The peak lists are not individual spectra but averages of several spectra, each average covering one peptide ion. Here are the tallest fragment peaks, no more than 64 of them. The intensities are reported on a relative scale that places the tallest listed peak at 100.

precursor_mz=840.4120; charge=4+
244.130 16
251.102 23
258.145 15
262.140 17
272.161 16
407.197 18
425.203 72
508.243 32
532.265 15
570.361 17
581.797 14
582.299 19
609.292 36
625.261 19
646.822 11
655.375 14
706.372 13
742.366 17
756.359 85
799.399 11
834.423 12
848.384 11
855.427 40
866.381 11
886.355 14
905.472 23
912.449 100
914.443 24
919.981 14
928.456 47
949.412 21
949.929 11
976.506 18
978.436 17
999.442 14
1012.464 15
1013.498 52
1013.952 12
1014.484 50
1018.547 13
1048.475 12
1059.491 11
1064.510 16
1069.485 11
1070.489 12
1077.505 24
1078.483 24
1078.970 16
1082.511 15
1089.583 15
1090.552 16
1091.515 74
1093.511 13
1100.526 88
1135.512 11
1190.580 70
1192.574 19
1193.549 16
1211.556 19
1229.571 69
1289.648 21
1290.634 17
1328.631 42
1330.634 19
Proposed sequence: QERDPSKIKWGDAGAEYVVESTGVFTTMEK
Reliability: 90%
PTMs: none
From protein: Glyceraldehyde-3-phosphate dehydrogenase (GAPDH, P04406)
Protein positions: 78-107
Peaks accounted for:
244.130 16 none
251.102 23 none
258.145 15 y2-H2O
262.140 17 none
272.161 16 none
407.197 18 y3
425.203 72 none
508.243 32 y4
532.265 15 none
570.361 17 none
581.797 14 none
582.299 19 none
609.292 36 y5
625.261 19 none
646.822 11 none
655.375 14 none
706.372 13 none
742.366 17 none
756.359 85 y6
799.399 11 none
834.423 12 none
848.384 11 none
855.427 40 y7
866.381 11 none
886.355 14 none
905.472 23 none
912.449 100 y8
914.443 24 none
919.981 14 none
928.456 47 none
949.412 21 none
949.929 11 none
976.506 18 none
978.436 17 none
999.442 14 none
1012.464 15 none
1013.498 52 y9
1013.952 12 none
1014.484 50 none
1018.547 13 none
1048.475 12 none
1059.491 11 none
1064.510 16 none
1069.485 11 none
1070.489 12 none
1077.505 24 none
1078.483 24 none
1078.970 16 none
1082.511 15 y10-H2O
1089.583 15 none
1090.552 16 none
1091.515 74 none
1093.511 13 none
1100.526 88 y10
1135.512 11 none
1190.580 70 none
1192.574 19 none
1193.549 16 none
1211.556 19 y11-H2O
1229.571 69 y11
1289.648 21 none
1290.634 17 none
1328.631 42 y12
1330.634 19 none

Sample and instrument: Species sampled: Homo sapiens. The data were collected using HCD fragmentation.